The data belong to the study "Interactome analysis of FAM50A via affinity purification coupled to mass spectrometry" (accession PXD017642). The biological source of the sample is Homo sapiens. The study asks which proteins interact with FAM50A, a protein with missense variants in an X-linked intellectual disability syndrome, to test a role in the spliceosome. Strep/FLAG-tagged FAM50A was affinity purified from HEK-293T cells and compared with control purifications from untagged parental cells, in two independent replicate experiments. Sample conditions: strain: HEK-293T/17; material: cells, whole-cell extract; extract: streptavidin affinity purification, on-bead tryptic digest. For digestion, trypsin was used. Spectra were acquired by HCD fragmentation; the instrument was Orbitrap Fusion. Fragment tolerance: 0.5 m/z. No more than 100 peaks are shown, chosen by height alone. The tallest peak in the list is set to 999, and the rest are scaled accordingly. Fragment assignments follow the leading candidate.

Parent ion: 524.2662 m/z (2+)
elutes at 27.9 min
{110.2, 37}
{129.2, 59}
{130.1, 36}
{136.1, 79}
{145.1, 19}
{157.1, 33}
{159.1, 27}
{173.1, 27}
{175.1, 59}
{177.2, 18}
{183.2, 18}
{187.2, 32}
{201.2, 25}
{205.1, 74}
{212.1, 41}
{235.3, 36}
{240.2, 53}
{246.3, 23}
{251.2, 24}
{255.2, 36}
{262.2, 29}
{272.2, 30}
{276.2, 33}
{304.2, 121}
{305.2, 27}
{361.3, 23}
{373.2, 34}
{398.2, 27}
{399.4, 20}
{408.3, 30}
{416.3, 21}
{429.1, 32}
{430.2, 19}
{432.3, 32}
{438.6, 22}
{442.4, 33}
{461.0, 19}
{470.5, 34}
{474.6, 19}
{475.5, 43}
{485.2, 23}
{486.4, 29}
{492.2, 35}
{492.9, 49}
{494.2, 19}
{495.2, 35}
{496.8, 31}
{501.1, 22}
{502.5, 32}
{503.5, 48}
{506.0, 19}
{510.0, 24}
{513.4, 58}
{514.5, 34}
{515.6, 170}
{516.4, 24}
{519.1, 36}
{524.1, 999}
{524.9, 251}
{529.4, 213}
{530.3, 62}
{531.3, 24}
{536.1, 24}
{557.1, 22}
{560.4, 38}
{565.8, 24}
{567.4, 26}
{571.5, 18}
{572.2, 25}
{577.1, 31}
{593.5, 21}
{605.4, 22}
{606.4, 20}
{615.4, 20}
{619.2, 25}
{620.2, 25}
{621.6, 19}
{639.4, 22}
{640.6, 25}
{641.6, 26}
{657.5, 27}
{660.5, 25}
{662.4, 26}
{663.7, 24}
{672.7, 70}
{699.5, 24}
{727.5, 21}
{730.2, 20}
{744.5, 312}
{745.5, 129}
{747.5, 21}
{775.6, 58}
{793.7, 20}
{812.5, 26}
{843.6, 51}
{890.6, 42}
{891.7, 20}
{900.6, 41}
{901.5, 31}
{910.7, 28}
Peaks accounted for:
  175.1 y1
  304.2 y2
  432.3 y4
  529.4 y5
  657.5 y6
  276.2 b2
  519.1 b4
  744.5 b7
  639.4 y6-H2O
  373.2 b3-H2O
  727.5 b7-NH3
  515.6 p-H2O++
  530.3 y5 M+1
  745.5 b7 M+1
Ranking:
  QFDKPGAER - 0.98
PTMs: none | Precursor mass error: +3.2 ppm | Explained intensity: 25% | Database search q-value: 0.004 | Protein match: RNA-binding protein 33 (RBM33, Q96EV2) | Residues: 20-28 | Measured neutral mass: 1046.518 Da | Termini: one end was not made by the enzyme | Stretches of unproven order: Q1-F2, G6-A7